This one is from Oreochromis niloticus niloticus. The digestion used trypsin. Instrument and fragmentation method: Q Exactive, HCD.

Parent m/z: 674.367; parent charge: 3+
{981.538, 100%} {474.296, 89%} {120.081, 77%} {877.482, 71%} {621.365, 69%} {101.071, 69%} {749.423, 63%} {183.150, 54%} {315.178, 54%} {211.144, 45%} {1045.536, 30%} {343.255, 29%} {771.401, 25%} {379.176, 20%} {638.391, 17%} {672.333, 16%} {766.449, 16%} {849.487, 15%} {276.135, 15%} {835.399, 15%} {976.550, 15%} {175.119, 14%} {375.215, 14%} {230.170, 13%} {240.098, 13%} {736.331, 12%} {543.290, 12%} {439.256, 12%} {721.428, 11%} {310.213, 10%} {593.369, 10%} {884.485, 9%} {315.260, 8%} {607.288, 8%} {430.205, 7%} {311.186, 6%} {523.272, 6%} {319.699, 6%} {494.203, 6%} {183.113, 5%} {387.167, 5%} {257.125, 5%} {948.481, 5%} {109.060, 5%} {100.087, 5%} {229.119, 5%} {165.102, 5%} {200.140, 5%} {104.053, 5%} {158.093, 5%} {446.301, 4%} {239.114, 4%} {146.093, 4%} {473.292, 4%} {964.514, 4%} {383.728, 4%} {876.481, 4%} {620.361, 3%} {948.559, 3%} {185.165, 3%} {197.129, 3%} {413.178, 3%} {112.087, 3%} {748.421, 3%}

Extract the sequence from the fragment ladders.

For the precursor at m/z 674.367 in charge state 3+, the neutral mass is 2020.079 Da.

y series, read from the C-terminus, beginning at water plus a proton (19.018):
y1 175.119: +156.101 = R
y3 379.176: +204.057 = a mass that would fit G + M(+15.99)
y4 494.203: +115.027 = D
y5 607.288: +113.085 = L/I
y6 736.331: +129.043 = E
y7 835.399: +99.068 = V
y8 948.481: +113.082 = L/I
y9 1045.536: +97.055 = P
From the last y ion to the whole peptide (MH+): 975.55 = a gap, not read here

b ladder as read from the N-terminus, with a proton (1.007) as the base:
b1 343.255: +342.248 = L/I with the terminal +229.16
b2 474.296: +131.041 = M
b3 621.365: +147.069 = F
b4 749.423: +128.058 = Q
b5 877.482: +128.059 = Q
b6 976.550: +99.068 = V

The steps fix (tmt)-LMFQQVPLVELD[gap 204.057]R, where a mass stands for residues that they leave open. Read L as L or I.

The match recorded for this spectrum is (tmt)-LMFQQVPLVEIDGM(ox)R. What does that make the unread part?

The gap of 204.057 is GM(ox), calculated 204.057.
Its calculated mass is 2020.069 Da, and the precursor gives 2020.079.

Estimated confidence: very strong, 99%
Assignments: [(981.54, "y9-CH4SO"), (474.30, "b2"), (120.08, "Imm-F"), (877.48, "b5"), (621.37, "b3"), (101.07, "Imm-Q"), (749.42, "b4"), (183.15, "PL-CO internal"), (315.18, "y3-CH4SO"), (211.14, "PL internal"), (1045.54, "y9"), (343.26, "b1"), (771.40, "y7-CH4SO"), (379.18, "y3"), (672.33, "y6-CH4SO"), (849.49, "a5"), (276.14, "FQ internal"), (835.40, "y7"), (976.55, "b6"), (175.12, "y1"), (230.17, "intact tag"), (736.33, "y6"), (543.29, "y5-CH4SO"), (439.26, "PLVE internal"), (721.43, "a4"), (310.21, "VPL internal"), (593.37, "a3"), (884.49, "y8-CH4SO"), (315.26, "a1"), (607.29, "y5"), (430.21, "y4-CH4SO"), (523.27, "y9²⁺"), (494.20, "y4"), (257.13, "QQ internal"), (948.48, "y8"), (229.12, "VE internal"), (104.05, "Imm-M"), (158.09, "y1-NH3"), (446.30, "a2"), (948.56, "a6"), (197.13, "VP internal"), (112.09, "Imm-R-NH3")]